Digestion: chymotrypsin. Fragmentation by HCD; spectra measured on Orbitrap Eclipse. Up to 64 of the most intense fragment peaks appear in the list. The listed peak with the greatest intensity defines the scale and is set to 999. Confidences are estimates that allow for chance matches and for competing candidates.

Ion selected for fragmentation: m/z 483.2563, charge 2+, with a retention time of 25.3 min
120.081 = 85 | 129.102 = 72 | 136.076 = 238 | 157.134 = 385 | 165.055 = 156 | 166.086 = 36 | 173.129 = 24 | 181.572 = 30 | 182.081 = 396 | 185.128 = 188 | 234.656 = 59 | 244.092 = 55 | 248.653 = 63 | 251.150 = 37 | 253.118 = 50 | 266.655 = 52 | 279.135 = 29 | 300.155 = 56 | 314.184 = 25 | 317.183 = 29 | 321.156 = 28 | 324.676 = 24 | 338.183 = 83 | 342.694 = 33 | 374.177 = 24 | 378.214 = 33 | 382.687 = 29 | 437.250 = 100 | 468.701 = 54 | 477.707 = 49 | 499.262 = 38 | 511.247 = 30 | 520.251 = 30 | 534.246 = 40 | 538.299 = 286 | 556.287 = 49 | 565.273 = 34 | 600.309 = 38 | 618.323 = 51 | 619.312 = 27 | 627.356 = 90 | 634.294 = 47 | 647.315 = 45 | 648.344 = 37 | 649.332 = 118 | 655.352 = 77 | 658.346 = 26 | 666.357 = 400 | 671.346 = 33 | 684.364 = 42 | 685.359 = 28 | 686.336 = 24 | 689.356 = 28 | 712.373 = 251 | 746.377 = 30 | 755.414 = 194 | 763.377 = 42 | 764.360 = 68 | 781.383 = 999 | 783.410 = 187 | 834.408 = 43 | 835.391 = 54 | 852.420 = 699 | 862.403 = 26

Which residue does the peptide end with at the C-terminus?
Y = tyrosine.

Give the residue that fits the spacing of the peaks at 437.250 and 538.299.
Delta = 101.049; match: threonine (T) (residue mass 101.048).

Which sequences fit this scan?
LADQTVRY (0.99)

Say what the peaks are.
182.081: y1 +Y
338.183: y2 +R
437.250: y3 +V
538.299: y4 +T
666.357: y5 +Q
781.383: y6 +D
852.420: y7 +A
185.128: b2 +LA
300.155: b3 +D
321.156: y2-NH3
648.344: y5-H2O
649.332: y5-NH3
324.676: y5-H2O++
763.377: y6-H2O
764.360: y6-NH3
834.408: y7-H2O
835.391: y7-NH3
511.247: b5-H2O
157.134: a2
244.092: internal-DQ
136.076: immonium Y

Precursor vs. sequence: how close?
Calculated m/z: 483.2562; error: +0.3 ppm.

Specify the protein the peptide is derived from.
Aggrecan core protein (ACAN, P16112), residues 204 to 211; the same sequence is also encoded elsewhere (other genes: 1).

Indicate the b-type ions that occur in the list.
b2 and b3.

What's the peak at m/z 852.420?
At m/z 852.420: y7, corresponding to the last 7 residues (ADQTVRY), charge 1+.